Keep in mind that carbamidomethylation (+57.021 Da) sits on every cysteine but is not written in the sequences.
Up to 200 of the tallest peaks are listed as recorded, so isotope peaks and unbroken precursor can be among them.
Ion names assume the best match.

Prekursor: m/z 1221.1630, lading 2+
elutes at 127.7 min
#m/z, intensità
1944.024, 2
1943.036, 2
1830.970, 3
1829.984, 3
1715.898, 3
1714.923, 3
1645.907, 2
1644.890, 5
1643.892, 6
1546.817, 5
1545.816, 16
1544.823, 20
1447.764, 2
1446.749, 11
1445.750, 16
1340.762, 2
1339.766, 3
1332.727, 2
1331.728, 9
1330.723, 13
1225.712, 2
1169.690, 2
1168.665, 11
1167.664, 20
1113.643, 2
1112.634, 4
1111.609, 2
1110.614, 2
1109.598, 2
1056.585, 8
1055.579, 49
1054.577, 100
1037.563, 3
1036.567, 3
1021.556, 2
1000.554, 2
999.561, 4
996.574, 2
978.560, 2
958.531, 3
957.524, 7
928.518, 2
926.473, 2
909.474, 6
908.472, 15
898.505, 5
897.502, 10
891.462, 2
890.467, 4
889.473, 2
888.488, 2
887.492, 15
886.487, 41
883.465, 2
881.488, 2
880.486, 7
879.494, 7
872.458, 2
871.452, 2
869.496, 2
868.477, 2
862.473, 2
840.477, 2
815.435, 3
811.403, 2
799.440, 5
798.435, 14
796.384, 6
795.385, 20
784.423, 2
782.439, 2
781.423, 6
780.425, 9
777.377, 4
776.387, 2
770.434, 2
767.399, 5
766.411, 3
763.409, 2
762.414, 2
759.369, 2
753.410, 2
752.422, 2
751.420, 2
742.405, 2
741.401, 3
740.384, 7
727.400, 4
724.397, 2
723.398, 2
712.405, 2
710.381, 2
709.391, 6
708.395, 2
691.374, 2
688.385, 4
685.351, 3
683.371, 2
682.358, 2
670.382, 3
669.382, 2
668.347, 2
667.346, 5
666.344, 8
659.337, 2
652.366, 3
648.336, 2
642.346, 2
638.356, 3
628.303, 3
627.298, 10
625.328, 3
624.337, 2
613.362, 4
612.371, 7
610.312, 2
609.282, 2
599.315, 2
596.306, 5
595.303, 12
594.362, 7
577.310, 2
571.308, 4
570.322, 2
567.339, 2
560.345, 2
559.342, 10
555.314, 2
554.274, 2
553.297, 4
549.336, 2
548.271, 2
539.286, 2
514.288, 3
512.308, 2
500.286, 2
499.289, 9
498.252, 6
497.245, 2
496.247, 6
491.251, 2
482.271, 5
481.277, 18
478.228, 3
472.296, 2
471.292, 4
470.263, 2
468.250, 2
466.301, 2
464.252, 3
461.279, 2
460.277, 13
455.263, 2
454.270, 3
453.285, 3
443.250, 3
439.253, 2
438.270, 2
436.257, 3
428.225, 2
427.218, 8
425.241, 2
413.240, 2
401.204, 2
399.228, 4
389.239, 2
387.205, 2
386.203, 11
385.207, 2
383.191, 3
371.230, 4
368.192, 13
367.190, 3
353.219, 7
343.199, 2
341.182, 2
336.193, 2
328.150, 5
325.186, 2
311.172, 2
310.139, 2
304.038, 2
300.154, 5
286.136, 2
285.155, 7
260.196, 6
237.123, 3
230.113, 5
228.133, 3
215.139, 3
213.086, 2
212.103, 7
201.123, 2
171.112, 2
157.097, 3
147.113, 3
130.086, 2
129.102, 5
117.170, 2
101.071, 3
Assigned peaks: imm(Q) = 101.07, a2 = 129.10, y1-NH3 = 130.09, y1 = 147.11, b2 = 157.10, AV internal = 171.11, QT-H2O internal = 212.10, TL internal = 215.14, VQ internal = 228.13, QT internal = 230.11, y2 = 260.20, b3 = 285.16, LDA internal = 300.15, PTE-H2O internal = 310.14, QTL-H2O internal = 325.19, PTE internal = 328.15, QTL internal = 343.20, b4-H2O = 368.19, y3-H2O = 371.23, DAVV internal = 385.21, b4 = 386.20, b4 iso1 = 387.21, y3 = 389.24, TEVA internal = 401.20, LLDA internal = 413.24, PTEV internal = 427.22, PTEV internal iso1 = 428.23, y4-NH3 = 443.25, y4 = 460.28, y4 iso1 = 461.28, a5 = 471.29, a5 iso1 = 472.30, b5-H2O = 481.28, VDYL internal = 491.25, PTEVA internal = 498.25, b5 = 499.29, y5 = 559.34, y5 iso1 = 560.35, b6-H2O = 594.36, PAPTEV internal = 595.30, PAPTEV internal iso1 = 596.31, b6 = 612.37, PTEVAE internal = 627.30, PTEVAE internal iso1 = 628.30, y6-H2O = 670.38, y6 = 688.39, b7-H2O = 709.39, b7 = 727.40, a8 = 770.43, b8-H2O = 780.43, b8-H2O iso1 = 781.42, b8 = 798.44, b8 iso1 = 799.44, y8-H2O = 868.48, b9-H2O = 879.49, y8 = 886.49, y8 iso1 = 887.49, y8 iso2 = 888.49, b9 = 897.50, b9 iso1 = 898.51, y9 = 957.52, y9 iso1 = 958.53, b10-H2O = 978.56, b10 = 996.57, y10-H2O = 1036.57, y10-H2O iso1 = 1037.56, y10 = 1054.58, y10 iso1 = 1055.58, y10 iso2 = 1056.59, b11 = 1111.61, y11 = 1167.66, y11 iso1 = 1168.67, y12 = 1330.72, y12 iso1 = 1331.73, y12 iso2 = 1332.73, y13 = 1445.75, y13 iso1 = 1446.75, y13 iso2 = 1447.76, y14 = 1544.82, y14 iso1 = 1545.82, y14 iso2 = 1546.82, y15 = 1643.89, y15 iso1 = 1644.89, y16 = 1714.92, y18 = 1943.04, y18 iso1 = 1944.02
Call: GVQTLLDAVVDYLPAPTEVAEIK
Certainty: very high, 99%
Modifications: none | Theoretical neutral mass: 2440.3101 Da | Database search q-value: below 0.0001 | From protein: Elongation factor G (fusA, A0AAI8MNR2) | Protein's organism: Helicobacter cinaedi | Order not fixed by the main ion series: G1-V2, P16-T17

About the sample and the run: Biological source: Helicobacter cinaedi CCUG 18818 = ATCC BAA-847. Sample details: strain: ATCC BAA-847. The digestion used trypsin. The measurements were made on Q Exactive HF.